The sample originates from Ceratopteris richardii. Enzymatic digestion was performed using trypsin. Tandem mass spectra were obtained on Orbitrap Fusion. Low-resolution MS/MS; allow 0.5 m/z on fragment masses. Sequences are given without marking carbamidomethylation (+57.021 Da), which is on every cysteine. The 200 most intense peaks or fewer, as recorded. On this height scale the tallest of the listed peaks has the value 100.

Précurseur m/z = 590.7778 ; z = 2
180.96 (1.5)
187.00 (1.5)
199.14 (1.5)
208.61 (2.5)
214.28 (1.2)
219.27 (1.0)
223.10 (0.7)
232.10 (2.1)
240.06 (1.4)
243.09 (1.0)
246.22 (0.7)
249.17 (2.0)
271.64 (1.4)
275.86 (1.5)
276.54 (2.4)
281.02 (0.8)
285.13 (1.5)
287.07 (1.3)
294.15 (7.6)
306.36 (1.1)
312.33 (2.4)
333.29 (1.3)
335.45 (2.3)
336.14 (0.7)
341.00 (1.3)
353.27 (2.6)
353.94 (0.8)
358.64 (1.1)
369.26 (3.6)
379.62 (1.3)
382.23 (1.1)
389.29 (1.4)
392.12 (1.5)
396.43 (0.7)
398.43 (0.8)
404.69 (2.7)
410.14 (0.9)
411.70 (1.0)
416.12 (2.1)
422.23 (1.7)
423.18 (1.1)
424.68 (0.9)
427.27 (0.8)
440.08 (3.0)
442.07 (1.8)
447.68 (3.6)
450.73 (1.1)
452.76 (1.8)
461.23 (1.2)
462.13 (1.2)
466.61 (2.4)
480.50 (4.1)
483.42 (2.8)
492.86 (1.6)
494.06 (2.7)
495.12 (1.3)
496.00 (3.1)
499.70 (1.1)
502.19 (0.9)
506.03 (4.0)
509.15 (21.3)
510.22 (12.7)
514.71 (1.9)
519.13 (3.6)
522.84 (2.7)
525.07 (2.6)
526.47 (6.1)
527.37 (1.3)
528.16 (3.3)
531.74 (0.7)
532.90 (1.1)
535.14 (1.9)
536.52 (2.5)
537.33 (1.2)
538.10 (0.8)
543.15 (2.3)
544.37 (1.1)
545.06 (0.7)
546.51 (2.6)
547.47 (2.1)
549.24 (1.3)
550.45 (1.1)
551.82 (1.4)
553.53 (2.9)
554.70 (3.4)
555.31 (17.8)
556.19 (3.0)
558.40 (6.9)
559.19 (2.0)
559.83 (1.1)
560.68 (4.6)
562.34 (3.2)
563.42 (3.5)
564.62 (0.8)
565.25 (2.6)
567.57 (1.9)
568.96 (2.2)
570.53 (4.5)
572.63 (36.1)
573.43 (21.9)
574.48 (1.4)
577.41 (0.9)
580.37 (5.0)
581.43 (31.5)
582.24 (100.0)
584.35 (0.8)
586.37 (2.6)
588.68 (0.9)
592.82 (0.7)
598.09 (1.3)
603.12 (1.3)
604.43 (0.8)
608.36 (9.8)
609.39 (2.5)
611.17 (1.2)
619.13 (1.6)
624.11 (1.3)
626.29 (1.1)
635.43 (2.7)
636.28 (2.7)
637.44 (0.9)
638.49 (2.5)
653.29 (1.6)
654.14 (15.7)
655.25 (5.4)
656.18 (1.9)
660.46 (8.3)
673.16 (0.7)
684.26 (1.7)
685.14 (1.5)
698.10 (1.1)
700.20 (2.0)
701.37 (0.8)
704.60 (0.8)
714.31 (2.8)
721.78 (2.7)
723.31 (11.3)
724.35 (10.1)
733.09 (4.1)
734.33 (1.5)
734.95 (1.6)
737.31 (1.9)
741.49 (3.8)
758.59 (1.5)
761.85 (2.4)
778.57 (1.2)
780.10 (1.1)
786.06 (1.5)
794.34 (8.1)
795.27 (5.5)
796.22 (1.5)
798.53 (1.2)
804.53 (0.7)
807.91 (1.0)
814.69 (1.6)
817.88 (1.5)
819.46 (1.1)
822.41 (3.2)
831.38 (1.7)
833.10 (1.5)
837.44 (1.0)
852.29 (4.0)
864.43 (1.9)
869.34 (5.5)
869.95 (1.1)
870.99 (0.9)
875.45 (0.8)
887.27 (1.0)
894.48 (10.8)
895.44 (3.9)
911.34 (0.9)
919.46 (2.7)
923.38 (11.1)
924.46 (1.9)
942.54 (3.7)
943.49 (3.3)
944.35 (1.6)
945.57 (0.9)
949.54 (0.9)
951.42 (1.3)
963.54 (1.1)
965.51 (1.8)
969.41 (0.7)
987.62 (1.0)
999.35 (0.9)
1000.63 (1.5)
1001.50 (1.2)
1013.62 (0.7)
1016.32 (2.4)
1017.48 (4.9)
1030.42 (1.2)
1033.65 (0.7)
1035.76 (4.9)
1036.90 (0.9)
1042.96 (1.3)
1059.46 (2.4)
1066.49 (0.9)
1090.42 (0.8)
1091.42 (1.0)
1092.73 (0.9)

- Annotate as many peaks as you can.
  581.43 is prec-H2O++ | 509.15 is y4 | 654.14 is b6-H2O | 723.31 is y6 | 923.38 is y8 | 608.36 is y5 | 794.34 is y7 | 294.15 is y2 | 869.34 is b8-H2O | 440.08 is b4-H2O | 609.39 is y5 isotope | 1016.32 is b9-H2O | 924.46 is y8 isotope

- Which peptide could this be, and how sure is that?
  - EQEADVSQFK: 99%

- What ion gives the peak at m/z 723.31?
  Identity of m/z 723.31: y6 - the last 6 residues (DVSQFK), charge 1+.

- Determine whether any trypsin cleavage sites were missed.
  No, none.

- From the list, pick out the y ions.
  y2, y4, y5, y6, y7 and y8.

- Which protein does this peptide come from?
  eRF1/Pelota-like N-terminal domain-containing protein (KP509_37G011000, A0A8T2Q7I3), residues 350 to 359; number of other genes with the same peptide: 1.